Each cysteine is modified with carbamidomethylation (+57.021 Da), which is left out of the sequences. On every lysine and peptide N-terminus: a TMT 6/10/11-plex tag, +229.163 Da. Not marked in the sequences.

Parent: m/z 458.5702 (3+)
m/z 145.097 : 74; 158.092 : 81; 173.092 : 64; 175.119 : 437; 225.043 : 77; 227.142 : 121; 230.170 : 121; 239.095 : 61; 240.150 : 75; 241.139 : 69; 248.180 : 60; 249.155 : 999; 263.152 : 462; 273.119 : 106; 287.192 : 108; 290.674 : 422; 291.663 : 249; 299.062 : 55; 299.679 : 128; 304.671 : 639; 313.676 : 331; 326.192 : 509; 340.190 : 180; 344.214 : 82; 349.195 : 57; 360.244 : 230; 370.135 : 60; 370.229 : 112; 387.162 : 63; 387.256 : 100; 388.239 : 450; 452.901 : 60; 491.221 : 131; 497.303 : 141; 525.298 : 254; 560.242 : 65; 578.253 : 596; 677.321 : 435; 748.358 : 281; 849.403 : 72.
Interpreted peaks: y(1)+ +R = 175.119, y(4)+ +SND = 491.221, y(5)+ +S = 578.253, y(6)+ +V = 677.321, y(7)+ +A = 748.358, y(8)+ +T = 849.403, b(1)+ +G = 287.192, b(2)+ +T = 388.239, b(3)+ +H = 525.298, b(3)++ = 263.152, b(4)++ +T = 313.676, b(5)++ +A = 349.195, y(1)-NH3+ = 158.092, y(2)-NH3+ = 273.119, y(3)-NH3+ = 387.162, y(5)-H2O+ = 560.242, b(2)-H2O+ = 370.229, b(4)-H2O++ = 304.671, b(5)-H2O++ = 340.190, a(2)+ = 360.244, a(3)+ = 497.303, TA-CO internal = 145.097, TA internal = 173.092, whole tag = 230.170
Likeliest peptide: GTHTAVSSNDR
Conf.: high, 99%
Modified residues: only the fixed ones; Bond coverage: 8 of 10; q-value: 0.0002; Protein match: Endoplasmic reticulum aminopeptidase 1 (ERAP1, Q9NZ08); Taxon: Homo sapiens; Stretches of unproven order: S8-D10

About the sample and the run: Material from Homo sapiens was analysed. The digest was prepared with trypsin. Acquisition: HCD on Q Exactive.